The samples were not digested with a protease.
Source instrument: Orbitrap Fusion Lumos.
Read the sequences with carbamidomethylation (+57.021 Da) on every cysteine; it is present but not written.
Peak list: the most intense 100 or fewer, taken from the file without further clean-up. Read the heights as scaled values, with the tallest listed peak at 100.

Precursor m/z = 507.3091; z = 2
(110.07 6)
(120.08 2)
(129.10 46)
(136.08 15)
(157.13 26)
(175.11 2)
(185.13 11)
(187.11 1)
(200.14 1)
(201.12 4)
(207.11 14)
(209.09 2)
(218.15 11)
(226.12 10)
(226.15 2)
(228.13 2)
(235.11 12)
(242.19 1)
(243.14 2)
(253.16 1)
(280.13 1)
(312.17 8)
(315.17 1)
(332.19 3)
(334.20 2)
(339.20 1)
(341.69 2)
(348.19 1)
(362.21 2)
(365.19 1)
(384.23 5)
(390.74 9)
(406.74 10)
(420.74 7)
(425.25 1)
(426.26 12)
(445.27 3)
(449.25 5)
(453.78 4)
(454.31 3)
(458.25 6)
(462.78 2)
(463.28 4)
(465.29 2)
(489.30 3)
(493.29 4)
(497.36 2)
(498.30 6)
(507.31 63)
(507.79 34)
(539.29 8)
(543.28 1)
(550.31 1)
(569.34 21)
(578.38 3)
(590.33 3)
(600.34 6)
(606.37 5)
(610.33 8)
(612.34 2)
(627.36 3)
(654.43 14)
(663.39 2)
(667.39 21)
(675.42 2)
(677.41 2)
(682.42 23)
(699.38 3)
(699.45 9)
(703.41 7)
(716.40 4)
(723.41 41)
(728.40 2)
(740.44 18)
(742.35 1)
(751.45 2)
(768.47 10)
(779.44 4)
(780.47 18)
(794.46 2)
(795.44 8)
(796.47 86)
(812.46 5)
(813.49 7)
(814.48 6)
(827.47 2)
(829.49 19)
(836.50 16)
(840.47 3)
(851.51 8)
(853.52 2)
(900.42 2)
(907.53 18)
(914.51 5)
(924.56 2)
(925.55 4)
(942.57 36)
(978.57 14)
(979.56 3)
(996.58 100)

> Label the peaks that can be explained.
y2 218.15
y3 332.19
y4 445.27
y6 716.40
y7 829.49
y8 942.57
b2 185.13
b4 454.31
b5 569.34
b6 682.42
b7 796.47
b8 924.56
b8 2+ 462.78
y2-H2O 200.14
y2-NH3 201.12
y3-NH3 315.17
y5-NH3 543.28
y6-NH3 699.38
y7-NH3 812.46
y8-NH3 925.55
y8-NH3 2+ 463.28
b7-NH3 779.44
b8-NH3 907.53
b8-H2O 2+ 453.78
a2 157.13
a6 654.43
a7 768.47
p-H2O 2+ 498.30
p 2+ 507.31

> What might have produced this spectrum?
- ALLRDLNKA - high

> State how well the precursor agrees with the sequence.
The theoretical m/z is 507.3087, which gives an error of +0.7 ppm.

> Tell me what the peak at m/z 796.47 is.
The peak at m/z 796.47 is assigned to b7, which represents the first 7 residues (ALLRDLN), charge 1+.